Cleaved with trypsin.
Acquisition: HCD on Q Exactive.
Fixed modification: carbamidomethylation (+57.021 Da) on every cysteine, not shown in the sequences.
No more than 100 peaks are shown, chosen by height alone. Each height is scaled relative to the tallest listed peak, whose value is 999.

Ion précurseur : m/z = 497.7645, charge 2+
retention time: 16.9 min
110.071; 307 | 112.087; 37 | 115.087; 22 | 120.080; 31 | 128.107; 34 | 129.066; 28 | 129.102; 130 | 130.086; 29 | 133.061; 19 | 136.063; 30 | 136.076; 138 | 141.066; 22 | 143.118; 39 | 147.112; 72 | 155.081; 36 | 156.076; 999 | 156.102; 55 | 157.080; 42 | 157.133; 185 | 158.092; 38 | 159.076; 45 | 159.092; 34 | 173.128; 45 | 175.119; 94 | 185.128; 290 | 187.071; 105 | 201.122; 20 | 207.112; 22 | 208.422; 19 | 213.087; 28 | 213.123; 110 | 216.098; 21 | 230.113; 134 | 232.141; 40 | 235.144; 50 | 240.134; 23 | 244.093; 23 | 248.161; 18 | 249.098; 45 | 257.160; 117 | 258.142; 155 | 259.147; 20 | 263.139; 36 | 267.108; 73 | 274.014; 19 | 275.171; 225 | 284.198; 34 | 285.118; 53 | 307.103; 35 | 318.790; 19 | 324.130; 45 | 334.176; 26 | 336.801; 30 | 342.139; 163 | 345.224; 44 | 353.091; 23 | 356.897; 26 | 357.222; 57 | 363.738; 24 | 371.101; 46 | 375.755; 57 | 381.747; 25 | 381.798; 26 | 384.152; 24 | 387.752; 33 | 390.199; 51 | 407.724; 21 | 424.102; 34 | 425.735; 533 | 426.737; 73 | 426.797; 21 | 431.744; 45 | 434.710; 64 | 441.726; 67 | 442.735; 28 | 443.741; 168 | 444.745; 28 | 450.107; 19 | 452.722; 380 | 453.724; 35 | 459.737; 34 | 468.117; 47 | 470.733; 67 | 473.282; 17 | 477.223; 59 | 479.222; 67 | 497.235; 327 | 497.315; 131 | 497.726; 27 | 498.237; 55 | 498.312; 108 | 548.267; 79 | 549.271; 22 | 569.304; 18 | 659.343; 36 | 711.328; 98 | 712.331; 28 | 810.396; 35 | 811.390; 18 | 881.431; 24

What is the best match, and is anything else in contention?
IAVYASN[Deamidated]QK
Probability correct: 99%

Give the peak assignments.
b2	185.128
y2	275.171
a2	157.133
y2-17	258.142
immonium Y	136.076
y4-18^2+	230.113
y1-18	129.102
y2-18	257.160
y6	711.328
y5	548.267
y1	147.112
y4	477.223
y3	390.199
y7	810.396
b3	284.198
y1-17	130.086
y6 isotope	712.331
int AVY	334.176
y8	881.431
y5 isotope	549.271
y2-17 isotope	259.147